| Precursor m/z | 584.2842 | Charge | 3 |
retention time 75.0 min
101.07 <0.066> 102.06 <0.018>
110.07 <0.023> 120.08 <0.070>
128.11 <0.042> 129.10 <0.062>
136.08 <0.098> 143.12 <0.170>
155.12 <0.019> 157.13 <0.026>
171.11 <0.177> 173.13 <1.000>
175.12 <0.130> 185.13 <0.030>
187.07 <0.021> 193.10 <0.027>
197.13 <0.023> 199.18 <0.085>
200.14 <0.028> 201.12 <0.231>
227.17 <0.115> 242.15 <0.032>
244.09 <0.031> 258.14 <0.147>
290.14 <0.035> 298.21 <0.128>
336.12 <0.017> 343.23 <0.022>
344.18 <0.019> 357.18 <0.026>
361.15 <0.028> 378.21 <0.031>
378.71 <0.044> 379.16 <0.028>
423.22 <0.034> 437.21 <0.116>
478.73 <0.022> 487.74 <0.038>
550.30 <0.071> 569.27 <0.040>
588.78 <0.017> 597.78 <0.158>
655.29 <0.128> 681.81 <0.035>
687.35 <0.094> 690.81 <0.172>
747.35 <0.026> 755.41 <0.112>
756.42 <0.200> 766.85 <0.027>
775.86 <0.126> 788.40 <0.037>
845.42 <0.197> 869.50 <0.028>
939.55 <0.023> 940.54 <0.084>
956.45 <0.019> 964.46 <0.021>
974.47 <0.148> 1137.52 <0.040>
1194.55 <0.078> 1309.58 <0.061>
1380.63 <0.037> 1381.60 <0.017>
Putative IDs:
1. TVGLADGYEGTHIFDR | confident, 99%
PTMs: none
Elemental formula: C77H115N21O26
Theoretical neutral mass: 1749.8322 Da
Cleavages seen: 14 of 15
From protein: Glycosyltransferase (AXG93_673s1340, A0A176WIL1)
Species: Marchantia polymorpha
Observed mass: 1749.831 Da
Order not shown by the fragments: T1-V2
Fragment ions: 175.12 = y1, 290.14 = y2, 437.21 = y3, 550.30 = y4, 687.35 = y5, 344.18 = y5++, 788.40 = y6, 845.42 = y7, 423.22 = y7++, 974.47 = y8, 487.74 = y8++, 1137.52 = y9, 569.27 = y9++, 1194.55 = y10, 597.78 = y10++, 1309.58 = y11, 655.29 = y11++, 690.81 = y12++, 747.35 = y13++, 775.86 = y14++, 201.12 = b2, 258.14 = b3, 956.45 = y8-H2O, 478.73 = y8-H2O++, 588.78 = y10-H2O++, 681.81 = y12-H2O++, 766.85 = y14-H2O++, 173.13 = a2, 143.12 = GL-CO internal, 157.13 = LA-CO internal, 171.11 = GL internal, 185.13 = LA internal, 187.07 = AD internal, 242.15 = GLA internal, 244.09 = ADG internal, 336.12 = DGY internal, 357.18 = GLAD internal, 102.06 = imm E, 110.07 = imm H, 120.08 = imm F, 136.08 = imm Y

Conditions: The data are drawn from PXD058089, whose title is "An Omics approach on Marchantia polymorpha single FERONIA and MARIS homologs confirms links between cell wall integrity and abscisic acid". The specimen is from Marchantia polymorpha. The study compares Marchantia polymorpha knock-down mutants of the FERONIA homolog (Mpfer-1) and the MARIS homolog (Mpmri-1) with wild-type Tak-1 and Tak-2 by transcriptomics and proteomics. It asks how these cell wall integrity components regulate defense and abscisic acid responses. Conditions of this sample: run type: fraction series; material: thallus with rhizoids; pooled conditions: Tak-1, Tak-2, Mpfer-1, Mpmri-1; extract: strong cation exchange fractionation; fraction: SCX fraction 8. Proteins were proteolysed with trypsin. Spectra were acquired by HCD fragmentation; the instrument was Q Exactive Plus.